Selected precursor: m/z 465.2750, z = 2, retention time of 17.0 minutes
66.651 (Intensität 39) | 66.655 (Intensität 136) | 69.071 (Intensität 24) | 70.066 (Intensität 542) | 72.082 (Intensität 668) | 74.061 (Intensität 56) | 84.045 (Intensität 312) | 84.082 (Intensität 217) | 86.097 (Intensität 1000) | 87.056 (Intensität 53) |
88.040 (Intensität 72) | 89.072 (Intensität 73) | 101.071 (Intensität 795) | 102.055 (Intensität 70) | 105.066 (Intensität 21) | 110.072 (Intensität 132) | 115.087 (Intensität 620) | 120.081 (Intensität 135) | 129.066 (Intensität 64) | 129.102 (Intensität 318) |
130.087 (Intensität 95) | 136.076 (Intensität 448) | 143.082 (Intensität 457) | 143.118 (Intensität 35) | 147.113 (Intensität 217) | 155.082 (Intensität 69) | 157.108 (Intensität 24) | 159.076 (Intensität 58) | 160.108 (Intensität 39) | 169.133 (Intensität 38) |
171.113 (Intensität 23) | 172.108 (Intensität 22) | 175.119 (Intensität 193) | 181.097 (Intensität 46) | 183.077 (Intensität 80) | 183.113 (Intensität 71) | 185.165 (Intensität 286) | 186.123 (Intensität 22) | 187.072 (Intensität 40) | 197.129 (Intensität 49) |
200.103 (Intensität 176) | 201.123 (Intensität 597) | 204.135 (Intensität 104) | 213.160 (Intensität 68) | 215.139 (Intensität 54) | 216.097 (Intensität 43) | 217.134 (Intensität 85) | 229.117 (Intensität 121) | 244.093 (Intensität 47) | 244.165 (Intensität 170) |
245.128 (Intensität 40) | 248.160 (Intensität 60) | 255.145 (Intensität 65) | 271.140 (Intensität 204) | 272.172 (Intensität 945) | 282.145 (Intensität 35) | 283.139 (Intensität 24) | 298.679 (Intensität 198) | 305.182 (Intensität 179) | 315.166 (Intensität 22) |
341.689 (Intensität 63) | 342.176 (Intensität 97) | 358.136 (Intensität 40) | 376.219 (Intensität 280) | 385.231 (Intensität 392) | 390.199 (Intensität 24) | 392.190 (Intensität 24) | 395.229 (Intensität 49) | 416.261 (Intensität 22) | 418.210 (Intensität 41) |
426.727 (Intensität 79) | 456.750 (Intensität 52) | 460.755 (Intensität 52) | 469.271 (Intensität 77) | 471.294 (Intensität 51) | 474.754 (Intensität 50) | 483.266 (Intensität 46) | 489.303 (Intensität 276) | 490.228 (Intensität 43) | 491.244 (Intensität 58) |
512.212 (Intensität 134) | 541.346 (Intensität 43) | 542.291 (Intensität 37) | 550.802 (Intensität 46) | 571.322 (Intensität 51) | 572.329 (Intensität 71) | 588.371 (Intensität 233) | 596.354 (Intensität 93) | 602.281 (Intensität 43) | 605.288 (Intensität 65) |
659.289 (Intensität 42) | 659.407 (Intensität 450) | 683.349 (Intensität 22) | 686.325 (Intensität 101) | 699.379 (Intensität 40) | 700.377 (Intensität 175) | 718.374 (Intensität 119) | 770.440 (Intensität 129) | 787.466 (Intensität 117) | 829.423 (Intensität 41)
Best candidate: AAQAVLAGTK
Estimated confidence: high
Competing matches: n/a
Modifications: none; Elemental formula: C40H72N12O13; Calculated mass: 928.5342 Da; Share of listed intensity explained: 49%; Taxon: Myxococcus xanthus; Measured neutral mass: 928.535 Da
Explained peaks: imm L/I (86.097), imm Q (101.071), imm V (72.082), a2 (115.087), b2 (143.082), y7 (659.407), y8-H2O 2+ (385.231), y1-H2O (129.102), imm Q-NH3 (84.045), y4 (376.219), y5 (489.303), y6 (588.371), y1 (147.113), imm K-NH3 (84.082), b3 (271.140), y3 (305.182), y8-NH3 (770.440), y8 (787.466), b4 (342.176), y1-NH3 (130.087), y2 (248.160), imm T (74.061), y5-H2O (471.294)

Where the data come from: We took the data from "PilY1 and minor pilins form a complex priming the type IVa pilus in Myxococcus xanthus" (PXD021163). The sample was sourced from Myxococcus xanthus DK 1622. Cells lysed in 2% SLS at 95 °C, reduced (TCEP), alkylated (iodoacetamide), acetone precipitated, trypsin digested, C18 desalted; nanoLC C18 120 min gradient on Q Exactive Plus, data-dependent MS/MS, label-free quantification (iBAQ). Experimental condition: strain: DK1622 derivative. Enzyme used for proteolysis: trypsin.